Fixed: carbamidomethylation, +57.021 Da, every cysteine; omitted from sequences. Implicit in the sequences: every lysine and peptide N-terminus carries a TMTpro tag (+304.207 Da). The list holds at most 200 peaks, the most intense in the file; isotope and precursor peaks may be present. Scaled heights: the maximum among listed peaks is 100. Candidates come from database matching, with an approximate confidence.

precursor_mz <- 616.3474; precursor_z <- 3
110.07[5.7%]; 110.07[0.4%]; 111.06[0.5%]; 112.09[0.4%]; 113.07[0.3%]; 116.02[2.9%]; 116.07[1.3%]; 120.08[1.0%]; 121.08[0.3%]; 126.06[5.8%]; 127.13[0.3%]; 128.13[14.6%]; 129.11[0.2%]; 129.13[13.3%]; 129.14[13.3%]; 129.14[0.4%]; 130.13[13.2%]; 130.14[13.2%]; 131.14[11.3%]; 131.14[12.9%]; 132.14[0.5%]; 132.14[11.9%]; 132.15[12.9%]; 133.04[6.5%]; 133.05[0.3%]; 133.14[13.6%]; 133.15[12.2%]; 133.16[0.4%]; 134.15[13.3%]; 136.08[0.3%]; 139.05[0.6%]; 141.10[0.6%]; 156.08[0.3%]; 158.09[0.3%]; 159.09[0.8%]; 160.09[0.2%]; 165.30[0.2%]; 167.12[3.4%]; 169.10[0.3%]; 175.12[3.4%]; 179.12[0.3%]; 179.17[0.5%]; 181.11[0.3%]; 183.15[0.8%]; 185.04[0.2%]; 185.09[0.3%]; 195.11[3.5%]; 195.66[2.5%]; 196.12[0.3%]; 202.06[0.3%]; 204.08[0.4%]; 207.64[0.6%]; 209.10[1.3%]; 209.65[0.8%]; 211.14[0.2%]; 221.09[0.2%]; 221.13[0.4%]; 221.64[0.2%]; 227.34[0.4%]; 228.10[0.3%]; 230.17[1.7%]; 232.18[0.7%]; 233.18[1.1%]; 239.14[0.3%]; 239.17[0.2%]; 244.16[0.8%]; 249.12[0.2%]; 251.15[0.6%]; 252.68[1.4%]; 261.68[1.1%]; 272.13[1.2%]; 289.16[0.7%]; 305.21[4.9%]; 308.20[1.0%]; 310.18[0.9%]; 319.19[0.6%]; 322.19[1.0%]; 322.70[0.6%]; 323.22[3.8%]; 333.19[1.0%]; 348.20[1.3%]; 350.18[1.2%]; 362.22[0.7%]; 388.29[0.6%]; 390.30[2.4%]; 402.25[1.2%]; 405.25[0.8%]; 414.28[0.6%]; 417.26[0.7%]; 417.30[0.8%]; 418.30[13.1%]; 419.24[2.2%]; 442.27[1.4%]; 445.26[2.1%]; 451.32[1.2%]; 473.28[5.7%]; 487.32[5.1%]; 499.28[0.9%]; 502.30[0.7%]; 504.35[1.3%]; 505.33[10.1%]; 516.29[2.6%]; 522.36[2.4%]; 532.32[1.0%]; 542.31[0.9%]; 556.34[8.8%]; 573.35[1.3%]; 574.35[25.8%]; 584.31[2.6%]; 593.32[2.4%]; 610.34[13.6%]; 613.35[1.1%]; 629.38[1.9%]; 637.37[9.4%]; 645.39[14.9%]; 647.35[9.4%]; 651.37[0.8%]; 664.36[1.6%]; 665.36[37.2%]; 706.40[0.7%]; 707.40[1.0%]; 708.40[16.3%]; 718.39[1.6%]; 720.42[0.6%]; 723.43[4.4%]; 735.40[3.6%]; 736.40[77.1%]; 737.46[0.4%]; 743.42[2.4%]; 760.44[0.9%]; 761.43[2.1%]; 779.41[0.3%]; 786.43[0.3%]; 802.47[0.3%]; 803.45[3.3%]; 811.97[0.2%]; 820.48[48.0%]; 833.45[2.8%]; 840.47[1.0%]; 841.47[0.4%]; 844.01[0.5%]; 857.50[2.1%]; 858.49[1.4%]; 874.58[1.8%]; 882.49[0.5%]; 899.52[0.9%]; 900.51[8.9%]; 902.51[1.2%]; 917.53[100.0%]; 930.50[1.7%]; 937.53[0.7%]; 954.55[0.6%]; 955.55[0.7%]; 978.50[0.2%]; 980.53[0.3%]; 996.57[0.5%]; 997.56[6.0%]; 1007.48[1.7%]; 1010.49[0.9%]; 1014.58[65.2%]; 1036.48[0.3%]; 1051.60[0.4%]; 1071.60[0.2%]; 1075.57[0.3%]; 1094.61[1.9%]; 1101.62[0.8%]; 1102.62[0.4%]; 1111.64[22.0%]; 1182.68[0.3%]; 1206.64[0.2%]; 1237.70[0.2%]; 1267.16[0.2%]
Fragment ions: 175.12 y1+ | 289.16 y2+ | 402.25 y3+ | 473.28 y4+ | 610.34 y5+ | 723.43 y6+ | 362.22 y6++ | 820.48 y7+ | 917.53 y8+ | 1014.58 y9+ | 1111.64 y10+ | 1182.68 y11+ | 418.30 b1+ | 505.33 b2+ | 665.36 b3+ | 736.40 b4+ | 833.45 b5+ | 930.50 b6+ | 1237.70 b9+ | 158.09 y1-NH3+ | 272.13 y2-NH3+ | 593.32 y5-NH3+ | 706.40 y6-NH3+ | 803.45 y7-NH3+ | 900.51 y8-NH3+ | 997.56 y9-NH3+ | 499.28 y9-NH3++ | 1094.61 y10-NH3+ | 487.32 b2-H2O+ | 647.35 b3-H2O+ | 718.39 b4-H2O+ | 390.30 a1+ | 637.37 a3+ | 708.40 a4+ | 902.51 a6+ | 141.10 internal AP-CO | 167.12 internal PP-CO | 169.10 internal AP | 181.11 internal HA-CO | 183.15 internal PI-CO | 195.11 internal PP | 209.10 internal HA | 211.14 internal PI | 251.15 internal IH | 308.20 internal PPI | 322.19 internal IHA | 348.20 internal PIH | 405.25 internal PPPI | 419.24 internal PIHA | 445.26 internal PPIH | 502.30 internal PPPPI | 516.29 internal PPIHA | 532.32 internal PIHAI | 542.31 internal PPPIH | 613.35 internal PPPIHA | 629.38 internal PPIHAI | 110.07 imm(H) | 112.09 imm(R-NH3) | 129.11 imm(R) | 133.04 imm(C(cam)) | 305.21 whole tag | 127.13 reporter | 128.13 reporter | 129.13 reporter | 129.14 reporter | 129.14 reporter | 130.13 reporter | 130.14 reporter | 131.14 reporter | 131.14 reporter | 132.14 reporter | 132.14 reporter | 132.15 reporter | 133.14 reporter | 133.15 reporter | 133.16 reporter | 134.15 reporter | 196.12 internal PP iso1
Putative IDs:
1. LSCAPPPPIHAINR (prob. 99%)
Mods: only the fixed ones | Formula: C76[13C]7H136N22[15N]2O21S | Calculated mass: 1846.0208 Da | Share of listed intensity explained: 84% | Protein match: Solute carrier family 23 member 2 (Slc23a2, Q9WTW8) | Residues: 401-414 | Organism: Rattus norvegicus | Neutral mass: 1846.020 Da | Order taken from the database: none

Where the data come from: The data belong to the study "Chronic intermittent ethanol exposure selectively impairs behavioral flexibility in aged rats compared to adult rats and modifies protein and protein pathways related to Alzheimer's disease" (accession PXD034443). In terms of species, the sample is from Rattus norvegicus. Conditions of this sample: material: hippocampus; time: aged (70 weeks old at start); tmt mix: ethanol gavage and water gavage rats; fraction: 9. Proteins were proteolysed with trypsin. Analysis was carried out on Q Exactive HF.